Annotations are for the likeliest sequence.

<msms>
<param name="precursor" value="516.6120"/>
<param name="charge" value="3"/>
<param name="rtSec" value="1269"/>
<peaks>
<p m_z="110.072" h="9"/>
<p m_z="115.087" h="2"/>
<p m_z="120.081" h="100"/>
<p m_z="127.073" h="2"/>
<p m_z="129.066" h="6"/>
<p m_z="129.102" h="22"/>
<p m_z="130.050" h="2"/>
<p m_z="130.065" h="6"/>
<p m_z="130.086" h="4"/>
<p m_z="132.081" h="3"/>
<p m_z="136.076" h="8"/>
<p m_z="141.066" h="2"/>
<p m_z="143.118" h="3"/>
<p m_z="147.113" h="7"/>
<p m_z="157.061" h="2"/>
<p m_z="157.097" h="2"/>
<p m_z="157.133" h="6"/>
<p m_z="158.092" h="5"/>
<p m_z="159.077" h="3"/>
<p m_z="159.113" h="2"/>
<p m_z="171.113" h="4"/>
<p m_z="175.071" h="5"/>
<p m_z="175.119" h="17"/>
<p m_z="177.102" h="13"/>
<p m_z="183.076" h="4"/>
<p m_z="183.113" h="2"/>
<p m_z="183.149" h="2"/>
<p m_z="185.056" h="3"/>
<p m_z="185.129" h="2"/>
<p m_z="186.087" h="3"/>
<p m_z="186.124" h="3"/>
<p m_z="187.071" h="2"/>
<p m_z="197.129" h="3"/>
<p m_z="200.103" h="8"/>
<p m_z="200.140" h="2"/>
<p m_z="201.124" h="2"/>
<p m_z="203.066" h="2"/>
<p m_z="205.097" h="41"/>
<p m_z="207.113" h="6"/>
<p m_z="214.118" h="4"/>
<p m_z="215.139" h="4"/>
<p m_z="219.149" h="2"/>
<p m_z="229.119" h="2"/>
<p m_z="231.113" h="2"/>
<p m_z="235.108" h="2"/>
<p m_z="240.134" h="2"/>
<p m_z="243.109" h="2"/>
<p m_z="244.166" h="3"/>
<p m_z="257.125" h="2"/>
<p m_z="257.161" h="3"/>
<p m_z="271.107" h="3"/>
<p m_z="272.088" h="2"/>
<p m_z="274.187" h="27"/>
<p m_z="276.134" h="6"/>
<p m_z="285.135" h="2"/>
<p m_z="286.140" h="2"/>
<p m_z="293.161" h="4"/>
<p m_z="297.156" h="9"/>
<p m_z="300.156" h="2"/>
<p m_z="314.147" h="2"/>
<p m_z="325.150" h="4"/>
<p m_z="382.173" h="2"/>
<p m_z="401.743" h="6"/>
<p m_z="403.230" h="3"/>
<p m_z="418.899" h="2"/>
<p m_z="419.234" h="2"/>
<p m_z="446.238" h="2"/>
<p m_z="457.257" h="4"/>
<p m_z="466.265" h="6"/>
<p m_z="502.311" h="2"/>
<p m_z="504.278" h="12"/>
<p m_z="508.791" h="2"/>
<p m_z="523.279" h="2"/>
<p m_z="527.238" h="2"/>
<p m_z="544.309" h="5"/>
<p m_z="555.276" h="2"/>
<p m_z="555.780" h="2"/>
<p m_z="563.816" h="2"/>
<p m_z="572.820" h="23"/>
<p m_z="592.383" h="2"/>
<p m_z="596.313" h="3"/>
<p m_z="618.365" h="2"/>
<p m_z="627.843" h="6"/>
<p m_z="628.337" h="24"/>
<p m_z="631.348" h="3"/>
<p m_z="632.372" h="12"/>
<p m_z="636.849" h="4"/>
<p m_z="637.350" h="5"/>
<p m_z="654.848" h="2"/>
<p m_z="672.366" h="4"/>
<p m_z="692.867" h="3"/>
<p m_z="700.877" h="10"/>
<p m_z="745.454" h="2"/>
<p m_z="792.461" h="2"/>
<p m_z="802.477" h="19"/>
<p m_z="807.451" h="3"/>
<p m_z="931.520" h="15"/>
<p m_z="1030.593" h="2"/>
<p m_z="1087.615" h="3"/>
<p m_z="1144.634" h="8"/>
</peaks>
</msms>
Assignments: 175.119: y1, 274.187: y2, 403.230: y3, 504.278: y4, 632.372: y5, 745.454: y6, 802.477: y7, 401.743: y7(2+), 931.520: y8, 466.265: y8(2+), 1030.593: y9, 1087.615: y10, 544.309: y10(2+), 1144.634: y11, 572.820: y11(2+), 636.849: y12(2+), 672.366: y13(2+), 700.877: y14(2+), 205.097: b2, 276.134: b3, 158.092: y1-NH3, 257.161: y2-NH3, 457.257: y8-H2O(2+), 563.816: y11-H2O(2+), 627.843: y12-H2O(2+), 628.337: y12-NH3(2+), 177.102: a2, 129.066: GA internal, 129.102: GV-CO internal, 143.118: GL-CO internal, 157.097: GV internal, 159.077: EG-CO internal, 171.113: GL internal, 186.087: QG internal, 187.071: EG internal, 200.103: AQ internal, 201.124: VE-CO internal, 214.118: GGV internal, 229.119: VE internal, 243.109: QGG internal, 257.125: GAQ internal, 286.140: GVE internal, 300.156: EGL internal, 314.147: GAQG internal, 120.081: imm(F), 637.350: y12(2+) iso1
Best match: FGAQGGVEGLKTEVR (prob. 0.99)
Modifications: none
Formula: C67H110N20O22
From protein: Trigger factor (tig, B6EHK2)
Protein positions: 256-270
Taxon: Aliivibrio salmonicida
Order not fixed by the main ion series: none

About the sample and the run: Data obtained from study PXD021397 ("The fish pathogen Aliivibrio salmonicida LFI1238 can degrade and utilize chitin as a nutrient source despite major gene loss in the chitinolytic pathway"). Organism of origin: Aliivibrio salmonicida LFI1238. Sample conditions: strain: LFI1238; medium: minimal medium with 1% beta-chitin as sole carbon source; time: mid-exponential phase. The digesting enzyme was trypsin. Measured on Q Exactive (HCD).